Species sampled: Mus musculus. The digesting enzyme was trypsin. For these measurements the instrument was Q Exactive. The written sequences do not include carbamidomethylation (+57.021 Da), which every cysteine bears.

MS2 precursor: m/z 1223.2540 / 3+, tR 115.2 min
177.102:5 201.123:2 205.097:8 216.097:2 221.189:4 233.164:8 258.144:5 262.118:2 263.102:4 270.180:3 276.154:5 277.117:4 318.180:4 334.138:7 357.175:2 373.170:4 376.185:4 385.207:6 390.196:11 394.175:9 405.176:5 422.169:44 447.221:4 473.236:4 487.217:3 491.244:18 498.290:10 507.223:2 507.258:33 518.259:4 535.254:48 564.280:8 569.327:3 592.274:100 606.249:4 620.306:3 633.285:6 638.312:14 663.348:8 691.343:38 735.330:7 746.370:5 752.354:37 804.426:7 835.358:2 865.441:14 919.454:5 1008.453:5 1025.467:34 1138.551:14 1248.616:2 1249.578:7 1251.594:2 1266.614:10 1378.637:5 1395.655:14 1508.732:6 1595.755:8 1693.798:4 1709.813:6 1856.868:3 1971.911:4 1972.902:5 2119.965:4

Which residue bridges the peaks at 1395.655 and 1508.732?
Between the peaks lies a gap of 113.077, matching leucine or isoleucine (L/I), for which the residue mass is 113.084.

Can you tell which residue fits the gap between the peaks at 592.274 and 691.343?
They sit 99.069 apart, and that matches valine (V) (residue mass 99.068).

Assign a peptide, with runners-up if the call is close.
[-17.0265]-QYFIGVLDIAGFEIFDFNSLEQLCINFTNEK (probable, 90%)

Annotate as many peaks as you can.
276.15 [y2], 390.20 [y3], 491.24 [y4], 638.31 [y5], 752.35 [y6], 865.44 [y7], 1025.47 [y8], 1138.55 [y9], 1266.61 [y10], 1395.66 [y11], 1508.73 [y12], 1595.76 [y13], 1709.81 [y14], 1856.87 [y15], 1971.91 [y16], 422.17 [b3], 535.25 [b4], 592.27 [b5], 691.34 [b6], 804.43 [b7], 919.45 [b8], 258.14 [y2-H2O], 373.17 [y3-NH3], 473.24 [y4-H2O], 620.31 [y5-H2O], 735.33 [y6-NH3], 1249.58 [y10-NH3], 1378.64 [y11-NH3], 394.18 [a3], 507.26 [a4], 564.28 [a5], 663.35 [a6], 177.10 [int(GF-CO)], 201.12 [int(SL)], 205.10 [int(GF)], 216.10 [int(TN)], 262.12 [int(FN)], 263.10 [int(FD)], 270.18 [int(IGV)], 277.12 [int(FE)], 318.18 [int(FIG)], 334.14 [int(GFE)], 357.18 [int(DIAG)], 376.19 [int(IFD)], 385.21 [int(GVLD)], 405.18 [int(AGFE)], 447.22 [int(GFEI)], 1972.90 [y16 13C]

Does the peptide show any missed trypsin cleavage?
Missed cleavages: none.

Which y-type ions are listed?
y2, y3, y4, y5, y6, y7, y8, y9, y10, y11, y12, y13, y14, y15 and y16.